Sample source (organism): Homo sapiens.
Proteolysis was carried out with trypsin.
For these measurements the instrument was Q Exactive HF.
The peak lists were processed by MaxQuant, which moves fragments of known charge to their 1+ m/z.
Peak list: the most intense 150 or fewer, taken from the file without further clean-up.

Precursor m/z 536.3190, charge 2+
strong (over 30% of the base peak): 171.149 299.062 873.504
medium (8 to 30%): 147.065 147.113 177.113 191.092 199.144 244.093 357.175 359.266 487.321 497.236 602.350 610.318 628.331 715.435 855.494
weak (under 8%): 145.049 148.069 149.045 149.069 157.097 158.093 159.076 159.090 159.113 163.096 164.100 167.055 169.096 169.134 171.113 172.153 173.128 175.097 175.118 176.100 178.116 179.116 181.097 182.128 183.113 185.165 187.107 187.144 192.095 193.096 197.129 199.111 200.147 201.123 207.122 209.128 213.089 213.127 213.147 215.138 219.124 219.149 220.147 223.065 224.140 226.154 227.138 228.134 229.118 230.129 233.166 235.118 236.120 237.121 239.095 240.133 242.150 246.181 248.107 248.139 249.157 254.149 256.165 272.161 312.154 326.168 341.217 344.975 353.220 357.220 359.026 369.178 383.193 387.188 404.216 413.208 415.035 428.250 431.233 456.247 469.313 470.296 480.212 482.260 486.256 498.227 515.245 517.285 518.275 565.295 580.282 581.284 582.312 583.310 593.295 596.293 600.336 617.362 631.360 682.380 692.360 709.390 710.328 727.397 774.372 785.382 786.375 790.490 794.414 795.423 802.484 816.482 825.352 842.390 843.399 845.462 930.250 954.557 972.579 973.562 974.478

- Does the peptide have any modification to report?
  No, none.

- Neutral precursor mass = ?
  Subtract 1.00728 from the m/z and multiply the result by 2: 1070.623 Da.

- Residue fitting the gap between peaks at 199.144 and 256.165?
  The gap is 57.021, which matches glycine (G), residue mass 57.021.

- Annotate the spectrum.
  y1 +K (147.113) | y2 +V (246.181) | y3 +L (359.266) | y4 +Q (487.321) | y5 +D (602.350) | y6 +I (715.435) | y7 +T (816.482) | y8 +G (873.504) | y9 +V (972.579) | b2 +VV (199.144) | b3 +G (256.165) | b5 +TI (470.296) | y4-H2O (469.313) | y8-H2O (855.494) | y8-H2O(2+) (428.250) | y9-H2O (954.557) | a2 (171.149) | int(VG) (157.097) | int(GT) (159.076) | int(TI-CO) (187.144) | int(TI-H2O) (197.129) | int(ID-CO) (201.123) | int(TI) (215.138) | int(ID) (229.118) | int(QL) (242.150) | int(DQ) (244.093) | int(GTI-H2O) (254.149) | int(GTI) (272.161) | int(QLV) (341.217) | int(IDQ) (357.175) | int(GTID) (387.188) | int(DQLV) (456.247) | a2 isotope (172.153) | b2 isotope (200.147)

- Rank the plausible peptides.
  VVGTIDQLVK
Probability correct: 90%

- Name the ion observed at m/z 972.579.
  Peak m/z 972.579 -> y9: the last 9 residues (VGTIDQLVK), charge 1+.

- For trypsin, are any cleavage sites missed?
  There are none.